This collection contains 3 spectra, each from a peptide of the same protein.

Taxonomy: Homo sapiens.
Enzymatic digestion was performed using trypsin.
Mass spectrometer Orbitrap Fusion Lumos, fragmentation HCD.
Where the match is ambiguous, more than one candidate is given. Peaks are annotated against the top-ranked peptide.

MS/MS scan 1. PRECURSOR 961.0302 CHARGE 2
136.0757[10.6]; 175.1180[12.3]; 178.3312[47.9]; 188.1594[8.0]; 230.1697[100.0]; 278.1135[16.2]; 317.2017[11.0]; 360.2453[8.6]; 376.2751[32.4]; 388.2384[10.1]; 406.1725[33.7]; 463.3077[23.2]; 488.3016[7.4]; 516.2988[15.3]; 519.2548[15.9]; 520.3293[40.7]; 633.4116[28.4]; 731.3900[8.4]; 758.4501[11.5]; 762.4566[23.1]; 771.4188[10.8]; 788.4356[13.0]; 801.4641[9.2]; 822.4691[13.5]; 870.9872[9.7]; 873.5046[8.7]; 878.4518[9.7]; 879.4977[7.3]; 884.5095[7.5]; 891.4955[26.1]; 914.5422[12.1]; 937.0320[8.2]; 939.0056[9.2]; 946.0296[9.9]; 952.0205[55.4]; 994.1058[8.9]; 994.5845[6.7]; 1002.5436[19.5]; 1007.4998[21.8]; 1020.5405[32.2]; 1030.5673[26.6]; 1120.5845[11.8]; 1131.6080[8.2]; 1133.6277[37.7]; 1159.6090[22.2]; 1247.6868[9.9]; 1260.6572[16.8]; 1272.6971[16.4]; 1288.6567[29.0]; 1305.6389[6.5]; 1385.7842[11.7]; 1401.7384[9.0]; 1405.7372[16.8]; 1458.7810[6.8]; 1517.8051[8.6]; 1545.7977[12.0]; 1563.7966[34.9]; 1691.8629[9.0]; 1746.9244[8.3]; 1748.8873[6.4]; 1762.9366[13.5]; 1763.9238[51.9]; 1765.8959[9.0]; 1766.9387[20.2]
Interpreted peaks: 376.2751 -> y_1, 463.3077 -> y_2, 520.3293 -> y_3, 633.4116 -> y_4, 762.4566 -> y_5, 891.4955 -> y_6, 1020.5405 -> y_7, 1133.6277 -> y_8, 758.4501 -> y_11^2, 879.4977 -> y_13^2, 278.1135 -> b_2, 406.1725 -> b_3, 519.2548 -> b_4, 788.4356 -> b_6, 1030.5673 -> b_8, 1159.6090 -> b_9, 1288.6567 -> b_10, 1401.7384 -> b_11, 1545.7977 -> b_13, 1272.6971 -> y_9-NH3, 1385.7842 -> y_10-NH3, 870.9872 -> y_13-NH3^2, 771.4188 -> b_6-NH3, 1131.6080 -> a_9, 1260.6572 -> a_10, 952.0205 -> precursor-H2O^2, 136.0757 -> immonium Y, 230.1697 -> tag ion
Best hit: YNQLLRIEEELGSK(tmt) (confidence 99%)

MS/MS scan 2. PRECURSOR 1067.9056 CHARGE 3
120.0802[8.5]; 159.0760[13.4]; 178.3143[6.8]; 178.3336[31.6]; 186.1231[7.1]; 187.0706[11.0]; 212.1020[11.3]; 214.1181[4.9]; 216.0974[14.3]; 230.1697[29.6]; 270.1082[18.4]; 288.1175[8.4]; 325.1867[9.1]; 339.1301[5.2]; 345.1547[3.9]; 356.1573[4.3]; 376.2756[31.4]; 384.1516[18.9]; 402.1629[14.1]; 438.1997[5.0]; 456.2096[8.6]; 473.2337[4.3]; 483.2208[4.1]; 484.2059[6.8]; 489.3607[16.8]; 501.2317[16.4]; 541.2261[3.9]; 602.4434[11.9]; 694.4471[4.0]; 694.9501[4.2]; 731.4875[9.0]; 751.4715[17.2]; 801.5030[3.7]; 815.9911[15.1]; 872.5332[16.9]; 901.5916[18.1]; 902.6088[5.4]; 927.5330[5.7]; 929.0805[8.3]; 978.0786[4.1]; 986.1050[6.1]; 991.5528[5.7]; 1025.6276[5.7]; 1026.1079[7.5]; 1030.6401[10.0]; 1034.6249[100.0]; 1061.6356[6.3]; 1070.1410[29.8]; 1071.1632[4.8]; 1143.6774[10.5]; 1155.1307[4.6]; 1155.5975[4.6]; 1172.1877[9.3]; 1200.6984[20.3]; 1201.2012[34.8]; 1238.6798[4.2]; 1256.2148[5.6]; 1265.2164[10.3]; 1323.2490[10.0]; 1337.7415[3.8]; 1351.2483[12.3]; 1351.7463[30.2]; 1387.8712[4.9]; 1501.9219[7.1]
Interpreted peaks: 376.2756 -> y_1, 489.3607 -> y_2, 602.4434 -> y_3, 731.4875 -> y_4, 901.5916 -> y_6, 1030.6401 -> y_7, 694.4471 -> y_8^2, 1501.9219 -> y_9, 751.4715 -> y_9^2, 815.9911 -> y_10^2, 872.5332 -> y_11^2, 929.0805 -> y_12^2, 986.1050 -> y_13^2, 1034.6249 -> y_14^2, 1070.1410 -> y_15^2, 1143.6774 -> y_16^2, 1172.1877 -> y_17^2, 1200.6984 -> y_18^2, 1265.2164 -> y_19^2, 1351.2483 -> y_21^2, 187.0706 -> b_2, 288.1175 -> b_3, 402.1629 -> b_4, 501.2317 -> b_5, 1025.6276 -> y_14-H2O^2, 1026.1079 -> y_14-NH3^2, 1061.6356 -> y_15-NH3^2, 1256.2148 -> y_19-H2O^2, 270.1082 -> b_3-H2O, 384.1516 -> b_4-H2O, 483.2208 -> b_5-H2O, 484.2059 -> b_5-NH3, 541.2261 -> b_6-NH3, 159.0760 -> a_2, 473.2337 -> a_5, 186.1231 -> internal-NV-CO, 212.1020 -> internal-PN, 214.1181 -> internal-NV, 216.0974 -> internal-TN, 325.1867 -> internal-PNI, 120.0802 -> immonium F, 230.1697 -> tag ion, 694.9501 -> y_8^2 iso1, 1201.2012 -> y_18^2 iso1, 1351.7463 -> y_21^2 iso1
Best hit: DATNVGDEGGFAPNILENK(tmt)EGLELLK(tmt) (confidence 99%)

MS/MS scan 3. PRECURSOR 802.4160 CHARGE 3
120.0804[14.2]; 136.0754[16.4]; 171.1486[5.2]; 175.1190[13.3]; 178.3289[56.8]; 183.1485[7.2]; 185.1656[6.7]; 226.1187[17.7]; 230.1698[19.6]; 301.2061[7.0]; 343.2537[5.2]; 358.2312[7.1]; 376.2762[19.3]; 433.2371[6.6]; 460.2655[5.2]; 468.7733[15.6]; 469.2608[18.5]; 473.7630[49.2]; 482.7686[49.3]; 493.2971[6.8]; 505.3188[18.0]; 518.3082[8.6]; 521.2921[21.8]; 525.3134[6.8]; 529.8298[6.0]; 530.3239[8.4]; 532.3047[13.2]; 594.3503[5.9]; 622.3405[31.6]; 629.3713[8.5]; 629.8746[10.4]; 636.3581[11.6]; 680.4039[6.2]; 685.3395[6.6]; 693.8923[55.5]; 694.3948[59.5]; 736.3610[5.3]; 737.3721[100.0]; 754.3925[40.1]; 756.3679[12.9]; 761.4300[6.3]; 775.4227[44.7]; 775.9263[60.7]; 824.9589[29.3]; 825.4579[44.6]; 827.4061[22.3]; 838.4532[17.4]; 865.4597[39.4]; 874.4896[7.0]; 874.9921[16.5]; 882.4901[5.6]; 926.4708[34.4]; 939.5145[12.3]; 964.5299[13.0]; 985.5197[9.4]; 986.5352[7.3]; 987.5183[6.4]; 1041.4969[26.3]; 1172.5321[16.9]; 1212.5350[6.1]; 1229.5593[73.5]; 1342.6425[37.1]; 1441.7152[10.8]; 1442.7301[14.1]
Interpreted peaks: 175.1190 -> y_1, 469.2608 -> y_3, 685.3395 -> y_5, 756.3679 -> y_6, 827.4061 -> y_7, 926.4708 -> y_8, 1041.4969 -> y_9, 1172.5321 -> y_10, 1229.5593 -> y_11, 1342.6425 -> y_12, 1441.7152 -> y_13, 865.4597 -> b_6, 433.2371 -> b_6^2, 964.5299 -> b_7, 482.7686 -> b_7^2, 532.3047 -> b_8^2, 1212.5350 -> y_11-NH3, 473.7630 -> b_7-H2O^2, 120.0804 -> immonium F, 136.0754 -> immonium Y, 230.1698 -> tag ion, 1442.7301 -> y_13 iso1
Best hit: AGYTDK(tmt)VVIGMDVAASEFFR (confidence 99%)

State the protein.
Alpha-enolase (ENO1, P06733).

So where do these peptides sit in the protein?
DATNVGDEGGFAPNILENKEGLELLK (203-228), AGYTDKVVIGMDVAASEFFR (234-253), YNQLLRIEEELGSK (407-420).

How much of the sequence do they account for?
14% (60 of 434 residues).